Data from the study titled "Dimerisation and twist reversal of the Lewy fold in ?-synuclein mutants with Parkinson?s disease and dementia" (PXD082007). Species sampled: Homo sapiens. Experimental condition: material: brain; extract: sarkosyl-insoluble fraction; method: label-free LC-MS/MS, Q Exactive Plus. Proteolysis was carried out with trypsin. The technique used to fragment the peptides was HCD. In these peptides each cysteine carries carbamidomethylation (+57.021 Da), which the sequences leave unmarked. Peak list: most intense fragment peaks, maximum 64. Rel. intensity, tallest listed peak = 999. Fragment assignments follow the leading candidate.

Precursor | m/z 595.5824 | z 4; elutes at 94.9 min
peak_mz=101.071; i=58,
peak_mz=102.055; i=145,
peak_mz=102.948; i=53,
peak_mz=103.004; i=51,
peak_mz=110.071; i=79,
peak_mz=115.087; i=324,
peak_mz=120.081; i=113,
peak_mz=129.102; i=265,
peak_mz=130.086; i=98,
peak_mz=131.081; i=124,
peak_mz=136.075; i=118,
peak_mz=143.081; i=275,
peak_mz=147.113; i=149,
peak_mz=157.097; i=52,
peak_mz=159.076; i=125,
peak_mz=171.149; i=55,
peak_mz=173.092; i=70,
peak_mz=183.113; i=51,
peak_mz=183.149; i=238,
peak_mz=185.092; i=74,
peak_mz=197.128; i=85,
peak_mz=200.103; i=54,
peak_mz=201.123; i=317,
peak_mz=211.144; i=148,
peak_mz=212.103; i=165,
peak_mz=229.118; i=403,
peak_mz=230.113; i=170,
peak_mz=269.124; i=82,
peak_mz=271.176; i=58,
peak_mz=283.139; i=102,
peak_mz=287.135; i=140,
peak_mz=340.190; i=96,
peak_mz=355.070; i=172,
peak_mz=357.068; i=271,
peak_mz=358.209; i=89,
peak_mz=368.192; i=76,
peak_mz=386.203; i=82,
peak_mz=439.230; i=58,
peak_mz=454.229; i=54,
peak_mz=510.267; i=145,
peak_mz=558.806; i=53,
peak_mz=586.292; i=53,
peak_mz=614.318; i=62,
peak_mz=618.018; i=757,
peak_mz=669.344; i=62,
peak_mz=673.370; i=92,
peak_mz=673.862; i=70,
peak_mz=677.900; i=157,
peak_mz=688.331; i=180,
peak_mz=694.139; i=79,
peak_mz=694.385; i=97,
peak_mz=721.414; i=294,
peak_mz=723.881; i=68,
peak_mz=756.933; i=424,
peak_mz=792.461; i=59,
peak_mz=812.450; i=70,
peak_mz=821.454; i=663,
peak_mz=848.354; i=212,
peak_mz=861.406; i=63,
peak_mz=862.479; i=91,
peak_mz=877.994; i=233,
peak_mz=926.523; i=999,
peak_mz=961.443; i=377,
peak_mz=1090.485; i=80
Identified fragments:
y1	147.113
y11^2	677.900
y12^2	721.414
y13^2	756.933
y14^2	821.454
y15^2	877.994
y16^2	926.523
y16^3	618.018
b2	143.081
b3	230.113
y1-18	129.102
y1-17	130.086
y14-18^2	812.450
b3-18	212.103
b4-18	283.139
b7-18	510.267
a2	115.087
int. AS-28	131.081
int. GV	157.097
int. AS	159.076
int. PL-28	183.149
int. VP	197.128
int. AAG	200.103
int. PL	211.144
int. SAAG	287.135
imm(Q)	101.071
imm(E)	102.055
Candidate: AASAAGVPLEASGEQVRLQRQIK
Match probability: 0.90
Other possibilities: nothing close
Modified residues: none
Elemental formula: C101H175N33O33
Calculated monoisotopic mass: 2378.3030 Da
Intensity explained: 61%
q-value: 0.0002